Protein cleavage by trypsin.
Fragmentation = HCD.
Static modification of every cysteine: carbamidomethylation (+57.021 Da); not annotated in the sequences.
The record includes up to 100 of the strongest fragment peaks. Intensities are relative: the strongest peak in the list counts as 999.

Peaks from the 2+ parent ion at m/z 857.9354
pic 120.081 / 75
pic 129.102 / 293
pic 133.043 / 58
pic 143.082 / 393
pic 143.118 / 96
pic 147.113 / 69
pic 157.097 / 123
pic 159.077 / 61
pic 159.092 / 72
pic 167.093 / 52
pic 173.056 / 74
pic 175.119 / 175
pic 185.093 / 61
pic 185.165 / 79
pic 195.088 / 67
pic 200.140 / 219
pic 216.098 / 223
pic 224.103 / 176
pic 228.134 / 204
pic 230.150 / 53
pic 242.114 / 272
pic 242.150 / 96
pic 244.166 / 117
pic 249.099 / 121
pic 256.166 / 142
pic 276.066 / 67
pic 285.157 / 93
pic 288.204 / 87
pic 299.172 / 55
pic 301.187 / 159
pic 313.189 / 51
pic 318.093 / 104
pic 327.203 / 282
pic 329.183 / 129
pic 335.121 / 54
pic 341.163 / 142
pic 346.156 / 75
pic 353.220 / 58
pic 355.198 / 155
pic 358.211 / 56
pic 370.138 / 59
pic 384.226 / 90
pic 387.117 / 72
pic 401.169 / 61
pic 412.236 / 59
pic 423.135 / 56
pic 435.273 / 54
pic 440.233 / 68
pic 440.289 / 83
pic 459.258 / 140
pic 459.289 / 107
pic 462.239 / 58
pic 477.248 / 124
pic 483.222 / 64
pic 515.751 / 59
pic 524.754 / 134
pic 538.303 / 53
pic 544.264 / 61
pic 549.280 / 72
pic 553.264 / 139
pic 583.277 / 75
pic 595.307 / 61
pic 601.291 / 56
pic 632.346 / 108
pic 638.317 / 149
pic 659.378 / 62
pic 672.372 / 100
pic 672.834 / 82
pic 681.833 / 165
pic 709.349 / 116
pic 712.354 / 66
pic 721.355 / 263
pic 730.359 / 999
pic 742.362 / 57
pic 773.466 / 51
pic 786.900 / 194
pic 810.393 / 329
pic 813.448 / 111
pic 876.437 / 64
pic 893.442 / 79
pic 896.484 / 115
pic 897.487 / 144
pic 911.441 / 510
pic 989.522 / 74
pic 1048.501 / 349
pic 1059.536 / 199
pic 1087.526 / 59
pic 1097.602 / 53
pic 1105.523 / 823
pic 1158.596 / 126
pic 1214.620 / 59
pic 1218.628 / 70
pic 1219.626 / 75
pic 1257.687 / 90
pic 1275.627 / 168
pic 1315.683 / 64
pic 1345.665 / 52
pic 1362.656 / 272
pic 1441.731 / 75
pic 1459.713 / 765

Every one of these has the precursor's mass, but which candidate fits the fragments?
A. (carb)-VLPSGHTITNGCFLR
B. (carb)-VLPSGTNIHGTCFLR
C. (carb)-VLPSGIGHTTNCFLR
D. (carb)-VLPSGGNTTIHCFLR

Option C: (carb)-VLPSGIGHTTNCFLR. The b and y ions that match come to 15 for A, 16 for B, 21 for C and 15 for D.

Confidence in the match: 0.99
Matched peaks: y1 = 175.119; y2 = 288.204; y3 = 435.273; y4 = 595.307; y5 = 709.349; y6 = 810.393; y7 = 911.441; y8 = 1048.501; y8 2+ = 524.754; y9 = 1105.523; y9 2+ = 553.264; y11 = 1275.627; y11 2+ = 638.317; y12 = 1362.656; y12 2+ = 681.833; y13 = 1459.713; y13 2+ = 730.359; y14 2+ = 786.900; b1 = 143.082; b2 = 256.166; b3 = 353.220; y8-H2O 2+ = 515.751; y9-H2O 2+ = 544.264; y10-NH3 2+ = 601.291; y12-H2O 2+ = 672.834; y13-H2O 2+ = 721.355; int. PS-CO = 157.097; int. GH-CO = 167.093; int. PS = 185.093; int. GH = 195.088; int. TN = 216.098; int. PSG-H2O = 224.103; int. GIG = 228.134; int. PSG = 242.114; int. LPSG = 355.198; int. PSGIGH = 549.280; immonium F = 120.081; immonium C(cam) = 133.043